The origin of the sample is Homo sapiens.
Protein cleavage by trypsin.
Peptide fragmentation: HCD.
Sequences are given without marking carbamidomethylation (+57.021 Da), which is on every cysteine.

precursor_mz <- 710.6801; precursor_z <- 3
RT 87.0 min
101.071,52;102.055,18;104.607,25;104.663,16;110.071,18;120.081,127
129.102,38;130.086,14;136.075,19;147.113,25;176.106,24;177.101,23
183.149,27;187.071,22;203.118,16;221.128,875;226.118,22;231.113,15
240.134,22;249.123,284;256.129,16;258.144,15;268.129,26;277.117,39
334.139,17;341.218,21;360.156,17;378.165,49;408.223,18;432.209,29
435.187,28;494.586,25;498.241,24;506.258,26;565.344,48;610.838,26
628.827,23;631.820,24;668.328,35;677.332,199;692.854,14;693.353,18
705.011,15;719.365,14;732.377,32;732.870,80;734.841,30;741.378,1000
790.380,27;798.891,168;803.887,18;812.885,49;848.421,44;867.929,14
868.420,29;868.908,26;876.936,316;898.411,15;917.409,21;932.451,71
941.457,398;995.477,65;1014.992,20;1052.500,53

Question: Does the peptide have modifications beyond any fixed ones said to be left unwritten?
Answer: No, none to report.

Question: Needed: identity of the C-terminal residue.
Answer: That is lysine (K).

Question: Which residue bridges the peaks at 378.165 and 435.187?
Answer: That is a gap of 57.022, so it matches glycine (G) (residue mass 57.021).

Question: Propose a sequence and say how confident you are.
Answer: TFEGVDPQTTSMRDVYRK
Posterior probability: 99%
Competing matches: none found

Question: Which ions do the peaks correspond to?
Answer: immonium Q = 101.071; immonium E = 102.055; immonium F = 120.081; y1-H2O = 129.102; y1-NH3 = 130.086; immonium Y = 136.075; y1 = 147.113; int EG = 187.071; a2 = 221.128; int PQ = 226.118; b2-H2O = 231.113; b2 = 249.123; int FE = 277.117; int FEG = 334.139; b3-H2O = 360.156; b3 = 378.165; b4 = 435.187; y4 = 565.344; y10²⁺ = 628.827; y11²⁺ = 692.854; y11²⁺ M+1 = 693.353; prec-NH3³⁺ = 705.011; y12-H2O²⁺ = 732.377; y12-NH3²⁺ = 732.870; y12²⁺ = 741.378; y13-NH3²⁺ = 790.380; y13²⁺ = 798.891; y14²⁺ = 848.421; y15-H2O²⁺ = 867.929; y15-NH3²⁺ = 868.420; y15²⁺ = 876.936; y16-H2O²⁺ = 932.451; y16²⁺ = 941.457; y17²⁺ = 1014.992